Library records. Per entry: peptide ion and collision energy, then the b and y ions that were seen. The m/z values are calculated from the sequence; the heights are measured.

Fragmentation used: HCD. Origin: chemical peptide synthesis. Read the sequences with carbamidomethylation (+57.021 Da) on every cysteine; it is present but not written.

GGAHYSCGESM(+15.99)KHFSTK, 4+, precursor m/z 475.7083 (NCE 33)
790.294,17[b(8)] 789.340,14[y(13)(2+)] 747.415,17[y(6)] 707.808,13[y(12)(2+)] 664.292,14[y(11)(2+)] 619.320,35[y(5)] 595.928,17[y(15)(3+)] 584.277,100[y(10)(2+)] 573.242,44[b(6)] 572.249,31[y(14)(3+)]
555.766,20[y(9)(2+)] 491.245,64[y(8)(2+)] 486.210,14[b(5)] 482.261,35[y(4)] 443.197,12[y(11)(3+)] 389.854,20[y(10)(3+)] 335.193,26[y(3)] 323.146,25[b(4)] 287.124,13[b(6)(2+)] 248.160,19[y(2)]
147.113,42[y(1)] 115.050,18[b(2)]

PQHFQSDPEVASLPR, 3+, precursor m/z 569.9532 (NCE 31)
1070.548,2[y(10)] 1066.459,26[b(9)] 983.516,2[y(9)] 937.416,1[b(8)] 868.489,31[y(8)] 840.363,51[b(7)] 771.436,18[y(7)] 725.337,6[b(6)] 642.393,60[y(6)] 638.305,9[b(5)]
583.267,3[b(10)(2+)] 543.325,100[y(5)] 533.733,17[b(9)(2+)] 510.246,11[b(4)] 472.288,47[y(4)] 469.212,5[b(8)(2+)] 434.748,22[y(8)(2+)] 420.685,33[b(7)(2+)] 385.256,8[y(3)] 363.178,16[b(3)]
363.172,16[b(6)(2+)] 321.700,1[y(6)(2+)] 319.656,9[b(5)(2+)] 272.172,11[y(2)] 272.166,11[y(5)(2+)] 226.119,3[b(2)] 175.119,3[y(1)]

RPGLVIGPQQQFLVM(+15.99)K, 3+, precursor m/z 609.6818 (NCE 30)
1191.619,10[y(10)] 918.552,22[b(9)] 909.486,23[y(7)] 781.428,28[y(6)] 693.441,100[b(7)] 661.372,16[b(12)(2+)] 653.369,53[y(5)] 652.855,15[y(11)(2+)] 636.419,71[b(6)] 596.313,34[y(10)(2+)]
587.838,26[b(11)(2+)] 567.802,50[y(9)(2+)] 523.809,21[b(10)(2+)] 523.335,62[b(5)] 519.276,7[y(8)(2+)] 506.301,33[y(4)] 459.780,14[b(9)(2+)] 424.267,16[b(4)] 395.750,6[b(8)(2+)] 393.217,31[y(3)]
347.224,14[b(7)(2+)] 294.148,39[y(2)] 197.112,5[y(3)(2+)] 147.113,55[y(1)]

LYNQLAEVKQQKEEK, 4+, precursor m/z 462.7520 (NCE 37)
1329.737,3[y(11)] 1216.653,11[y(10)] 1145.616,9[y(9)] 1016.573,18[y(8)] 917.505,43[y(7)] 789.410,52[y(6)] 786.923,5[b(13)(2+)] 786.423,8[y(13)(2+)] 729.402,7[y(12)(2+)] 703.377,2[b(6)]
665.372,33[y(11)(2+)] 661.352,32[y(5)] 632.340,7[b(5)] 608.830,100[y(10)(2+)] 573.312,32[y(9)(2+)] 533.293,32[y(4)] 519.256,40[b(4)] 508.790,61[y(8)(2+)] 459.256,48[y(7)(2+)] 405.198,31[y(3)]
395.209,5[y(6)(2+)] 391.198,36[b(3)] 339.529,3[y(8)(3+)] 277.155,61[b(2)] 276.155,55[y(2)] 267.150,2[y(4)(2+)] 147.113,51[y(1)]

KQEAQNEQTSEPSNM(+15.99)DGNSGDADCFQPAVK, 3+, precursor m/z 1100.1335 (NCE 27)
1727.700,1[y(16)] 1580.665,6[y(15)] 1571.693,2[b(14)] 1465.638,8[y(14)] 1457.650,4[b(13)] 1443.065,3[b(26)(2+)] 1408.616,3[y(13)] 1379.035,1[b(25)(2+)] 1357.551,1[y(25)(2+)] 1305.501,1[b(24)(2+)]
1294.573,16[y(12)] 1273.566,72[b(11)] 1236.008,1[y(23)(2+)] 1207.541,18[y(11)] 1171.979,3[y(22)(2+)] 1167.972,1[b(22)(2+)] 1150.520,6[y(10)] 1144.523,11[b(10)] 1132.454,2[b(21)(2+)] 1121.455,4[y(21)(2+)]
1077.939,4[y(20)(2+)] 1057.491,13[b(9)] 1046.430,4[b(19)(2+)] 1035.493,12[y(9)] 1013.417,100[y(19)(2+)] 1002.914,2[b(18)(2+)] 964.891,2[y(18)(2+)] 964.456,11[y(8)] 956.443,16[b(8)] 945.892,1[b(17)(2+)]
921.375,6[y(17)(2+)] 917.381,1[b(16)(2+)] 864.354,3[y(16)(2+)] 859.868,4[b(15)(2+)] 849.429,12[y(7)] 828.385,11[b(7)] 786.350,1[b(14)(2+)] 699.342,5[b(6)] 689.398,6[y(6)] 685.813,1[b(12)(2+)]
647.790,1[y(12)(2+)] 637.286,2[b(11)(2+)] 585.299,6[b(5)] 542.330,6[y(5)] 529.249,2[b(9)(2+)] 478.725,1[b(8)(2+)] 457.241,4[b(4)] 414.271,78[y(4)] 386.203,3[b(3)] 317.218,3[y(3)]
257.161,1[b(2)] 246.181,6[y(2)] 147.113,6[y(1)]

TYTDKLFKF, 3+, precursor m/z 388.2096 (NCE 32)
898.503,15[y(7)] 797.456,25[y(6)] 682.429,27[y(5)] 554.334,33[y(4)] 449.755,31[y(7)(2+)] 441.250,63[y(3)] 399.231,12[y(6)(2+)] 341.718,11[y(5)(2+)] 294.181,89[y(2)] 265.118,28[b(2)]
166.086,100[y(1)]

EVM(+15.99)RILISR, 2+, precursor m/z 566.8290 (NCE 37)
758.423,6[b(6)] 601.403,31[y(5)] 488.319,37[y(4)] 379.256,15[y(6)(2+)] 375.235,17[y(3)] 262.151,18[y(2)] 229.118,8[b(2)] 175.119,100[y(1)]

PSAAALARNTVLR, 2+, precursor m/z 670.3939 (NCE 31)
1165.669,39[b(12)] 1052.585,14[b(11)] 829.500,5[y(7)] 738.426,7[b(8)] 621.867,6[y(12)(2+)] 602.362,12[y(5)] 583.338,5[b(12)(2+)] 578.352,6[y(11)(2+)] 526.796,5[b(11)(2+)] 511.287,8[b(6)]
488.319,6[y(4)] 477.262,14[b(10)(2+)] 398.203,17[b(5)] 387.271,6[y(3)] 327.166,19[b(4)] 288.203,11[y(2)] 256.129,18[b(3)] 185.092,16[b(2)] 175.119,100[y(1)]

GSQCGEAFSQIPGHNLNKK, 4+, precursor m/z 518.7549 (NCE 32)
1020.595,5[y(9)] 907.511,86[y(8)] 837.320,2[b(8)] 810.458,11[y(7)] 753.437,3[y(6)] 727.399,9[y(13)(2+)] 691.881,13[y(12)(2+)] 690.251,15[b(7)] 619.214,11[b(6)] 618.346,46[y(11)(2+)]
616.378,7[y(5)] 574.830,6[y(10)(2+)] 510.801,30[y(9)(2+)] 461.589,3[y(12)(3+)] 454.259,100[y(8)(2+)] 433.150,5[b(4)] 405.733,7[y(7)(2+)] 377.222,9[y(6)(2+)] 303.175,3[y(8)(3+)] 275.208,2[y(2)]
273.119,4[b(3)] 147.113,14[y(1)] 145.061,4[b(2)]

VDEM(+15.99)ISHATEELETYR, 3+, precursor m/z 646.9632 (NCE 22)
1371.610,2[b(12)] 1258.526,19[b(11)] 1129.483,8[b(10)] 1111.527,4[y(9)] 1040.490,6[y(8)] 1000.440,8[b(9)] 939.442,18[y(7)] 920.407,97[y(15)(2+)] 899.393,4[b(8)] 882.885,1[b(15)(2+)]
862.893,89[y(14)(2+)] 828.356,2[b(7)] 810.399,28[y(6)] 801.354,7[b(14)(2+)] 798.372,29[y(13)(2+)] 750.830,19[b(13)(2+)] 724.854,23[y(12)(2+)] 691.297,1[b(6)] 686.308,35[b(12)(2+)] 681.357,44[y(5)]
668.312,35[y(11)(2+)] 629.766,86[b(11)(2+)] 624.796,11[y(10)(2+)] 604.265,8[b(5)] 568.273,100[y(4)] 565.245,26[b(10)(2+)] 520.748,3[y(8)(2+)] 500.724,20[b(9)(2+)] 491.181,11[b(4)] 470.225,4[y(7)(2+)]
450.200,7[b(8)(2+)] 439.230,40[y(3)] 414.681,5[b(7)(2+)] 405.703,5[y(6)(2+)] 344.145,10[b(3)] 341.182,12[y(5)(2+)] 338.182,12[y(2)] 284.640,2[y(4)(2+)] 215.103,44[b(2)] 175.119,6[y(1)]

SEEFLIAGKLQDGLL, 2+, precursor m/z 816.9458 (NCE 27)
1416.810,2[y(13)] 1388.706,19[b(13)] 1331.684,5[b(12)] 1287.767,9[y(12)] 1216.657,12[b(11)] 1140.699,23[y(11)] 1088.599,10[b(10)] 1027.615,66[y(10)] 975.515,3[b(9)] 914.531,100[y(9)]
847.420,2[b(8)] 843.493,79[y(8)] 790.398,13[b(7)] 786.472,9[y(7)] 751.398,2[b(14)(2+)] 719.361,27[b(6)] 694.856,12[b(13)(2+)] 666.346,2[b(12)(2+)] 658.377,8[y(6)] 608.832,2[b(11)(2+)]
606.277,63[b(5)] 545.293,9[y(5)] 493.193,51[b(4)] 417.234,4[y(4)] 346.124,64[b(3)] 302.207,3[y(3)] 245.186,11[y(2)] 217.082,41[b(2)] 132.102,7[y(1)]

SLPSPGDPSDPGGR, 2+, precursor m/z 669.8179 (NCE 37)
1138.512,4[y(12)] 1041.460,4[y(11)] 954.428,14[y(10)] 857.375,10[y(9)] 800.353,4[y(8)] 685.326,57[y(7)] 588.274,3[y(6)] 569.760,1[y(12)(2+)] 521.233,3[y(11)(2+)] 501.242,2[y(5)]
477.717,19[y(10)(2+)] 400.680,1[y(8)(2+)] 386.215,100[y(4)] 343.167,5[y(7)(2+)] 298.176,2[b(3)] 201.123,3[b(2)] 175.119,3[y(1)]

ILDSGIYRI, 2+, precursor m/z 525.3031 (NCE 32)
936.515,26[y(8)] 918.504,2[b(8)] 823.431,100[y(7)] 762.403,1[b(7)] 708.404,37[y(6)] 621.372,12[y(5)] 564.350,4[y(4)] 486.256,1[b(5)] 468.761,1[y(8)(2+)] 459.756,1[b(8)(2+)]
451.266,7[y(3)] 429.234,1[b(4)] 342.202,5[b(3)] 288.203,2[y(2)] 227.175,15[b(2)] 132.102,1[y(1)]